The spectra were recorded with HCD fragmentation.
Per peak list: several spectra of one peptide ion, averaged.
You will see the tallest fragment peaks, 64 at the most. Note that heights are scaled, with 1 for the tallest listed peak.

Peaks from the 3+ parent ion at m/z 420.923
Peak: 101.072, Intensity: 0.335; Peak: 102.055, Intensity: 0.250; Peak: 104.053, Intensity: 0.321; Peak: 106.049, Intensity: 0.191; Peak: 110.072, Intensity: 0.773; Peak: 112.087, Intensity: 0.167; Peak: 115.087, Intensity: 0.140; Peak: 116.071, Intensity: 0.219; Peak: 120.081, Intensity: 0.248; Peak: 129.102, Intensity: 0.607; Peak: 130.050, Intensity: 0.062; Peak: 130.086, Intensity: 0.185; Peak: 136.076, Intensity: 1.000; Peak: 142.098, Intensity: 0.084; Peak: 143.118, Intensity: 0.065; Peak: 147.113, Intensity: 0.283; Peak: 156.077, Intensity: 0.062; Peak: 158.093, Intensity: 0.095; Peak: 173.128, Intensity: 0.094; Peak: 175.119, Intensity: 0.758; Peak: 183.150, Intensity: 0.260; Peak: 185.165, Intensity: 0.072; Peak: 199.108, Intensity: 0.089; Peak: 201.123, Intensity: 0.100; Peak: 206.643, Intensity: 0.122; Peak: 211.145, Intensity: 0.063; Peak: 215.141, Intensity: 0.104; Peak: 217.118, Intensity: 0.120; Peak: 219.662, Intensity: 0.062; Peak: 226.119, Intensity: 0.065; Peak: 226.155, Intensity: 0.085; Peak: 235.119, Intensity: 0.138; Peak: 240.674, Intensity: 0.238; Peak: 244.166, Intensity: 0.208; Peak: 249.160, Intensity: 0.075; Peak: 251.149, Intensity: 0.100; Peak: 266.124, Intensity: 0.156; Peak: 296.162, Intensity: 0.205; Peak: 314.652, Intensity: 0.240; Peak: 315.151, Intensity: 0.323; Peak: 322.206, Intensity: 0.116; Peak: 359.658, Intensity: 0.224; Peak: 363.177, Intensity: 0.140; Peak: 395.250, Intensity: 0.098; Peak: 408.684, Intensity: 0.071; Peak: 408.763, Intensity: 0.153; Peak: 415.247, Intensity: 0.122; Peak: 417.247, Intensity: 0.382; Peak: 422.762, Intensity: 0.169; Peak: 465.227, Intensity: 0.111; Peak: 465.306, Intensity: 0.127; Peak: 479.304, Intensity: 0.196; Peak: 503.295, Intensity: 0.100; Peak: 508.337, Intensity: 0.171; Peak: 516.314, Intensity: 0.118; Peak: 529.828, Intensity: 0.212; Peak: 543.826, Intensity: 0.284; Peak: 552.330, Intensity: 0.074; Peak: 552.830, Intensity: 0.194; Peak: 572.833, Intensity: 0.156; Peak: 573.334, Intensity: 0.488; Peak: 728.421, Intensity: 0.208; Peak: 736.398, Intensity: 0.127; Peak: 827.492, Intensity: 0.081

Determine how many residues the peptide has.
10 residues in total.

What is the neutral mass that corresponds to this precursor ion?
With 1.00728 as the proton mass, (m/z − 1.00728) × 3 = 1259.747 Da.

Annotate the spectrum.
y_1 +R 175.119, y_3 +LE 417.247, y_4 +V 516.314, y_5 +G 573.334, y_6 +Y 736.398, y_8²⁺ +RI 503.295, b_3²⁺ +VRR 206.643, b_7²⁺ 422.762, b_8²⁺ +L 479.304, b_9²⁺ +E 543.826, y_1-NH3 158.093, y_9-NH3²⁺ 572.833, b_2-NH3²⁺ 120.081, b_3-NH3 395.250, b_4-NH3 508.337, b_6-NH3 728.421, b_7-NH3 827.492, prec-NH3³⁺ 415.247, imm. E 102.055, imm. R-NH3 112.087, imm. Y 136.076

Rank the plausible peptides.
VRRIYGVLER, 99%

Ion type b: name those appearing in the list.
b3, b7, b8 and b9.

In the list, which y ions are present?
y1, y3, y4, y5, y6 and y8.

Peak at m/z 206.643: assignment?
m/z 206.643 is identified as b_3²⁺, representing the first 3 residues (VRR), charge 2+.